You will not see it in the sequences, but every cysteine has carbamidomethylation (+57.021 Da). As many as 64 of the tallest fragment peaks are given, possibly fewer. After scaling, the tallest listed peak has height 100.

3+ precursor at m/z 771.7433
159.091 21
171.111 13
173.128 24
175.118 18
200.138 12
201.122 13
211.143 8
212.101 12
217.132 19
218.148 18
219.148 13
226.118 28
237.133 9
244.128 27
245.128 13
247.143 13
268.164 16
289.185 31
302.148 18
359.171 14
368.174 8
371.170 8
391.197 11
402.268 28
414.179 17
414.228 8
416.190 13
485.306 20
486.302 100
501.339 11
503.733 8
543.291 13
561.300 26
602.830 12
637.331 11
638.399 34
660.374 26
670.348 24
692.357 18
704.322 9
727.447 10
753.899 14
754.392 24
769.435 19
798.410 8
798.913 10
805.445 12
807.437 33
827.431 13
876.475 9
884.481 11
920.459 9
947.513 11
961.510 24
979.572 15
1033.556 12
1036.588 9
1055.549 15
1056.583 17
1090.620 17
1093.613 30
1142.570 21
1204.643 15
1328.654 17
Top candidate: AVDKFVFPGMQGGPLMHVIAAK, 99%
Mods: none
Chemical formula: C107H169N27O26S2
Error: -4.0 ppm
Source protein: Serine hydroxymethyltransferase (glyA, A0A0K2G6K8)
Protein's organism: Nitrospira moscoviensis
What each peak is: 171.111 b2, 200.138 y2-18, 201.122 y2-17, 212.101 GGP internal, 218.148 y2, 268.164 GPL internal, 289.185 y3, 302.148 FPG internal, 368.174 MHV internal, 391.197 DKF internal, 402.268 y4, 414.179 PGMQ internal, 414.228 b4, 501.339 y5, 543.291 b5-18, 561.300 b5, 602.830 y12-17^2, 638.399 y6, 660.374 b6, 753.899 y15^2, 769.435 y7, 807.437 b7, 827.431 y16^2, 961.510 b9, 979.572 y9, 1036.588 y10, 1093.613 y11, 1204.643 y12-17

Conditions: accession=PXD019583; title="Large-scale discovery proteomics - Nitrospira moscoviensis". This one is from Nitrospira moscoviensis. Conditions of this sample: run type: fraction series; strain: M-1; genome: NZ_CP011801.1; material: cells; medium: NOB mineral salts medium with nitrite; setting: membrane bioreactor, steady state; extract: soluble protein fraction, high pH reversed-phase fractionated; fraction: high pH fraction 8. The digesting enzyme was trypsin. Spectrometer: Q Exactive.